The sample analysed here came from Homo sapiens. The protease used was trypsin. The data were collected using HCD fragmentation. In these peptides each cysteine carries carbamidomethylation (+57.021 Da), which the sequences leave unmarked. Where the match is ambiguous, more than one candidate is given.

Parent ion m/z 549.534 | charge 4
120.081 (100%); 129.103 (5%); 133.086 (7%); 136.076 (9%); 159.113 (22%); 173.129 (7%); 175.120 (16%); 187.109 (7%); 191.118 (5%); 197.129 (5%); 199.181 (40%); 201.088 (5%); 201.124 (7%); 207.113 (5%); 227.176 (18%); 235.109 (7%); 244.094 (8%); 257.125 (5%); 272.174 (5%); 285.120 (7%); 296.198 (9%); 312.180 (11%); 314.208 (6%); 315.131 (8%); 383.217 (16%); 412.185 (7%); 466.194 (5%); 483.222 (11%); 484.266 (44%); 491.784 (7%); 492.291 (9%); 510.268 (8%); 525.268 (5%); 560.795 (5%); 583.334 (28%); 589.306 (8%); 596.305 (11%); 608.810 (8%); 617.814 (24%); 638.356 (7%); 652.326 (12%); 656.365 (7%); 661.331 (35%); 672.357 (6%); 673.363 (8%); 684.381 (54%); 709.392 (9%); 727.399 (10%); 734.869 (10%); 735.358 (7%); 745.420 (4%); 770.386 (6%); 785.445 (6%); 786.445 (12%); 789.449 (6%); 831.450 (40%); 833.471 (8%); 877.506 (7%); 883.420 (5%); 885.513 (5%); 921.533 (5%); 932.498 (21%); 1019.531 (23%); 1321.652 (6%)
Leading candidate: LLSVGGEAFSGGTSTFTVTAHR 99%
Modifications: none
Molecular formula: C96H151N27O32
Calculated monoisotopic mass: 2194.1018 Da
Explained intensity: 79%
Cleavages seen: 17 of 21
Protein: Transmembrane protein 25 (TMEM25, Q86YD3)
Taxon: Homo sapiens
Order not fixed by the main ion series: V4-E7
Peak annotations:
| m/z | ion |
|---|---|
| 120.081 | imm. F |
| 159.113 | internal-SV-CO |
| 173.129 | internal-LS-CO |
| 175.120 | y1 |
| 187.109 | internal-SV |
| 199.181 | a2 |
| 201.088 | internal-EA |
| 201.124 | internal-LS |
| 207.113 | internal-FS-CO |
| 227.176 | b2 |
| 235.109 | internal-FS |
| 244.094 | internal-GGE |
| 296.198 | b3-H2O |
| 312.180 | y2 |
| 314.208 | b3 |
| 315.131 | internal-GGEA |
| 383.217 | y3 |
| 484.266 | y4 |
| 510.268 | y9^2+ |
| 560.795 | y10^2+ |
| 583.334 | y5 |
| 589.306 | y11^2+ |
| 608.810 | y12-H2O^2+ |
| 617.814 | y12^2+ |
| 638.356 | b7-H2O |
| 652.326 | y13-H2O^2+ |
| 656.365 | b7 |
| 661.331 | y13^2+ |
| 684.381 | y6 |
| 709.392 | b8-H2O |
| 727.399 | b8 |
| 734.869 | y14^2+ |
| 770.386 | y15^2+ |
| 831.450 | y7 |
| 883.420 | y18-NH3^2+ |
| 932.498 | y8 |
| 1019.531 | y9 |
| 1321.652 | y13 |